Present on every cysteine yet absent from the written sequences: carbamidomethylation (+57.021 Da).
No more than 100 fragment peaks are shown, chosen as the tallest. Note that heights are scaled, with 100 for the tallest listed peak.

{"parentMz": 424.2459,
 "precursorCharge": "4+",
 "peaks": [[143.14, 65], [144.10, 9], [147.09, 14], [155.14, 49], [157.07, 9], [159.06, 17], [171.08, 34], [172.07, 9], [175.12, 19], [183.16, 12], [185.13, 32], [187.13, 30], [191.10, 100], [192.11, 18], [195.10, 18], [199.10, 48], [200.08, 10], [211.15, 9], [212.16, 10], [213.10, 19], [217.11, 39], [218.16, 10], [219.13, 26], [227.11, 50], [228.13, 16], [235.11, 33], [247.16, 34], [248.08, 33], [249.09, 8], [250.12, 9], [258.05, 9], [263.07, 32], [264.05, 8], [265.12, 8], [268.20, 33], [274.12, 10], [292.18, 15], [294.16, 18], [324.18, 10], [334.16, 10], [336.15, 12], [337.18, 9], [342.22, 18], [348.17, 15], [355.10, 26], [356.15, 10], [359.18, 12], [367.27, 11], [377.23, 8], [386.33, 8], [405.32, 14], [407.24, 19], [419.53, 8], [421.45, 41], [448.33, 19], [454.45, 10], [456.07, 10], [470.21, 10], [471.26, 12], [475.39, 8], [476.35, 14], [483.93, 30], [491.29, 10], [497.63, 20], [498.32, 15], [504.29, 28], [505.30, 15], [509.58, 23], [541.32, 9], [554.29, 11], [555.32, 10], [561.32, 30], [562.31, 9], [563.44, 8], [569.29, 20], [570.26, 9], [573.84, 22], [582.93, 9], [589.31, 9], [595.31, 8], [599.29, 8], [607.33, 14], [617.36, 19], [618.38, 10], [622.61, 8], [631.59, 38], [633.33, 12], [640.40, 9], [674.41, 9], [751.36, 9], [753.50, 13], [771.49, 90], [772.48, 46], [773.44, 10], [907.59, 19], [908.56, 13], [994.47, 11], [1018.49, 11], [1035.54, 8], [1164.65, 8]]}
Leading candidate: VAFDPEQK(+8.01)PLHGVLK(+8.01)
How sure: 99%
PTMs: a heavy SILAC label on K8 and a heavy SILAC label on K15 | Chemical formula: C66[13C]12H124N16[15N]4O21 | Matched intensity: 29% | Cleavages seen: 11 of 14 | From protein: Ribosomal RNA processing protein 1 homolog B (RRP1B, Q14684) | Residues: 713-727 | Taxon: Homo sapiens | Observed mass: 1692.954 Da
Peaks accounted for: {"a2": 143.14, "y1": 155.14, "b2": 171.08, "y2": 268.20, "y3": 367.27, "y7^2": 386.33, "y4-NH3": 407.24, "y11^3": 421.45, "y8^2": 454.45, "y5": 561.32, "y5+i": 562.31, "y10^2": 582.93, "y11^2": 631.59, "y6": 674.41, "y7": 771.49, "y7+i": 772.48, "y8": 907.59, "y8+i": 908.56, "y9": 1035.54, "y10": 1164.65}

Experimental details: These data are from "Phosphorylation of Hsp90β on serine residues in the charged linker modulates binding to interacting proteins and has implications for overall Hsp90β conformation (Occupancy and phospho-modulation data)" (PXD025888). organism=Homo sapiens. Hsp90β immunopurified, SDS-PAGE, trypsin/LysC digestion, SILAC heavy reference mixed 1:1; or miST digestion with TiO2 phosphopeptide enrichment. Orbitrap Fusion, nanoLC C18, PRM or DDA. Instrument of acquisition: Orbitrap Fusion. Fragments were measured at unit resolution, so match them within 0.5 m/z.